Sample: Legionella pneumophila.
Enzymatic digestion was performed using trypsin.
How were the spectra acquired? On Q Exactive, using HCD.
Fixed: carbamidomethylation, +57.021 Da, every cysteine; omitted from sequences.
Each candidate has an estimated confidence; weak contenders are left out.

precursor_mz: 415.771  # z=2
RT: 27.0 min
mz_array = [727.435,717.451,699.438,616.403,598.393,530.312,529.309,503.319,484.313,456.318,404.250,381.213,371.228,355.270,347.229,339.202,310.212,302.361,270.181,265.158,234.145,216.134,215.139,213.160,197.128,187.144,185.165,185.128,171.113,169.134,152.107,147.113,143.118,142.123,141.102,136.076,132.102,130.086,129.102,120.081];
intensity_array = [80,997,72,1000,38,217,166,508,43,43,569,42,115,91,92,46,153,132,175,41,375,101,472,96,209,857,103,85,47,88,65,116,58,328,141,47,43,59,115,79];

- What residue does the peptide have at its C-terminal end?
  Lysine, i.e. K.

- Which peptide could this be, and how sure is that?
  * ITLVGLSK - almost certain, 99%

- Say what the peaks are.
  129.10 (y1-H2O), 130.09 (y1-NH3), 143.12 (int. GL-CO), 147.11 (y1), 171.11 (int. GL), 185.17 (int. LV-CO), 187.14 (a2), 197.13 (b2-H2O), 213.16 (int. LV), 215.14 (b2), 216.13 (y2-H2O), 234.15 (y2), 270.18 (int. LVG), 310.21 (b3-H2O), 347.23 (y3), 371.23 (int. TLVG), 404.25 (y4), 456.32 (a5), 484.31 (b5), 503.32 (y5), 598.39 (y6-H2O), 616.40 (y6), 699.44 (y7-H2O), 717.45 (y7)

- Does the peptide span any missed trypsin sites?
  Missed sites: 0.